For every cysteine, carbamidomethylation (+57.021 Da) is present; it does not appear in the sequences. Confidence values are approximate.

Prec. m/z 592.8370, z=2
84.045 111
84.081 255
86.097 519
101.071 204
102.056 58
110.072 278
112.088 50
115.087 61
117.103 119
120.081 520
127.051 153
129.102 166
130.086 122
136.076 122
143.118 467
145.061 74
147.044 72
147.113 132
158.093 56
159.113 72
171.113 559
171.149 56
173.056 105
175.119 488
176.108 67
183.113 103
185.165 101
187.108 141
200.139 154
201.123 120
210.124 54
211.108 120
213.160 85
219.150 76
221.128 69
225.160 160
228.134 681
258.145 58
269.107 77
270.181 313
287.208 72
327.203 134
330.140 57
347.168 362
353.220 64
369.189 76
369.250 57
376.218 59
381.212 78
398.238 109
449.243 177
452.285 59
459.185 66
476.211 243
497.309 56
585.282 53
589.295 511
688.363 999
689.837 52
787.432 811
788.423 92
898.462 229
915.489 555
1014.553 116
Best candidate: GLVQVVIEGDR (0.99)
Mods: none; Molecular formula: C51H89N15O17; Error: +2.8 ppm; Explained intensity: 69%; Bonds covered: 8 of 10; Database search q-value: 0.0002; From protein: MARVEL domain-containing protein (CELE_M106.8, B1Q251); Protein's organism: Caenorhabditis elegans; Precursor neutral mass: 1183.659 Da; Residues whose order the peaks leave open: G1-L2, G9-D10
Assigned peaks:
  84.045 Imm-E-H2O
  86.097 Imm-L/I
  101.071 Imm-Q
  102.056 Imm-E
  112.088 Imm-R-NH3
  143.118 a2+
  145.061 internal GD-CO
  158.093 y1-NH3+
  171.113 b2+
  173.056 internal GD
  175.119 y1+
  185.165 internal LV-CO
  200.139 internal VQ-CO
  213.160 internal LV
  228.134 internal VQ
  270.181 b3+
  327.203 internal VQV
  330.140 y3-NH3+
  347.168 y3+
  381.212 b4-NH3+
  398.238 b4+
  449.243 y8-H2O++
  459.185 y4-NH3+
  476.211 y4+
  497.309 b5+
  589.295 y5+
  688.363 y6+
  787.432 y7+
  898.462 y8-NH3+
  915.489 y8+
  1014.553 y9+

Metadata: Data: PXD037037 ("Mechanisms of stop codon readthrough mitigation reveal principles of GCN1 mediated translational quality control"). Species in the dataset: Caenorhabditis elegans and Homo sapiens. The peptides result from digestion with trypsin. Fragmentation by HCD; spectra measured on Q Exactive HF.